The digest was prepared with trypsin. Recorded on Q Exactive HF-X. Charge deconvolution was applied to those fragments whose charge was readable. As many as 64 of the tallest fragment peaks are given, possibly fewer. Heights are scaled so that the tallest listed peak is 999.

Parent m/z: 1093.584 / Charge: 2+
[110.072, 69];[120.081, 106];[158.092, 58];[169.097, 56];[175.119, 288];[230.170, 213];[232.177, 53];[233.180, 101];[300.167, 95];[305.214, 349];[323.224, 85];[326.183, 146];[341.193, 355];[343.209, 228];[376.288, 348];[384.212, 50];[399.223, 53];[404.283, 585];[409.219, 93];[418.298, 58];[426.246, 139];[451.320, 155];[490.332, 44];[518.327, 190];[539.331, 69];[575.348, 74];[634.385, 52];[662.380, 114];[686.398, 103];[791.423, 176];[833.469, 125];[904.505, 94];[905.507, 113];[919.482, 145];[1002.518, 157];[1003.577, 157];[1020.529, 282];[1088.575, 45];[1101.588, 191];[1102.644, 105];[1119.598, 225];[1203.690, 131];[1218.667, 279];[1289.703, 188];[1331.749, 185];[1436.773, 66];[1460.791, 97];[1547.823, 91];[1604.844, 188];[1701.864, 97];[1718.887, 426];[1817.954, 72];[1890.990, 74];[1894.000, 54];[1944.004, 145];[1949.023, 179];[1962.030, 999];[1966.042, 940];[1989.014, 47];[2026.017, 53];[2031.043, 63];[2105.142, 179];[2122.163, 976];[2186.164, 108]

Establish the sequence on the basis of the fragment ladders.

Taking the precursor at m/z 1093.584 with its charge of 2+, we get a neutral mass of 2185.153 Da.

b-ion series, N-terminus onward, starting at 1.007 (a proton):
b1 404.283: +403.276 = V with the terminal +304.21
b2 518.327: +114.044 = N
b3 575.348: +57.021 = G
b4 662.380: +87.032 = S
b5 791.423: +129.043 = E
b6 919.482: +128.059 = Q
b7 1020.529: +101.047 = T
b8 1119.598: +99.069 = V
b9 1218.667: +99.069 = V
b10 1289.703: +71.036 = A
b11 1436.773: +147.070 = F
Gap from the last b ion to MH+ - H2O: 731.38 = a gap of unknown composition

Result: (+304.21)-VNGSEQTVVAF{731.38}, incomplete where a mass is shown.

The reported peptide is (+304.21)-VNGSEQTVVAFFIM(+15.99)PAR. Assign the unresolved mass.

The gap of 731.38 is FIM(+15.99)PAR, calculated 731.379.
Peptide mass: 2185.153 Da (calculated).

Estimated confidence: confident
Ion assignments: [(120.081, "imm. F"), (158.092, "y1-NH3"), (175.119, "y1"), (305.214, "cleaved tag"), (326.183, "y3-NH3"), (343.209, "y3"), (376.288, "a1"), (404.283, "b1"), (426.246, "y4-CH4SO"), (490.332, "a2"), (518.327, "b2"), (539.331, "y5-CH4SO"), (575.348, "b3"), (634.385, "a4"), (662.380, "b4"), (686.398, "y6-CH4SO"), (791.423, "b5"), (833.469, "y7-CH4SO"), (904.505, "y8-CH4SO"), (919.482, "b6"), (1002.518, "b7-H2O"), (1003.577, "y9-CH4SO"), (1020.529, "b7"), (1101.588, "b8-H2O"), (1102.644, "y10-CH4SO"), (1119.598, "b8"), (1203.690, "y11-CH4SO"), (1218.667, "b9"), (1289.703, "b10"), (1331.749, "y12-CH4SO"), (1436.773, "b11"), (1460.791, "y13-CH4SO"), (1547.823, "y14-CH4SO"), (1604.844, "y15-CH4SO"), (1718.887, "y16-CH4SO"), (2186.164, "parent")]